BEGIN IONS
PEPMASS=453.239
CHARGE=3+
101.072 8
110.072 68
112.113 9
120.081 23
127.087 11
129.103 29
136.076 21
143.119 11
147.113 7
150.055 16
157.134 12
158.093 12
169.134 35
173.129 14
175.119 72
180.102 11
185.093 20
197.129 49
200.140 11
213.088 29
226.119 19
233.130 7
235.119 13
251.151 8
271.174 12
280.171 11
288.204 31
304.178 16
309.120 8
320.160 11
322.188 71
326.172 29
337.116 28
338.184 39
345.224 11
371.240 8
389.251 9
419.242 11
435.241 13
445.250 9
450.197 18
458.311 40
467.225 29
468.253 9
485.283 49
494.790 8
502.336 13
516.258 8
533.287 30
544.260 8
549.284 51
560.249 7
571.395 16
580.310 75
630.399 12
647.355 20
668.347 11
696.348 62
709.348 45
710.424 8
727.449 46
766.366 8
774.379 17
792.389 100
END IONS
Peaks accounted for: y1 = 175.12, y2 = 288.20, y3 = 435.24, y4 = 549.28, b3 = 322.19, b4 = 419.24, b7 = 696.35, y1-NH3 = 158.09, y2-NH3 = 271.17, y3-CH4SO = 371.24, y4-CH4SO = 485.28, b3-H2O = 304.18, a2 = 157.13, H immonium = 110.07, Y immonium = 136.08
Likeliest peptide: ALHPYGGINM(+15.99)IR 0.99
Mods: oxidation on M10
Chemical formula: C60H96N18O16S
Calculated monoisotopic mass: 1356.6972 Da
Bonds covered: 7 of 11

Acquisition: organism=Enterobacter cloacae. Recorded for this sample: strain: ATCC 23355; material: cell lysate; extract: streptavidin enrichment of click-labelled proteins. Enzymatic digestion was performed using trypsin. Instrument | Q Exactive Plus. Fragments with a clear isotope pattern were recalculated as singly charged ions.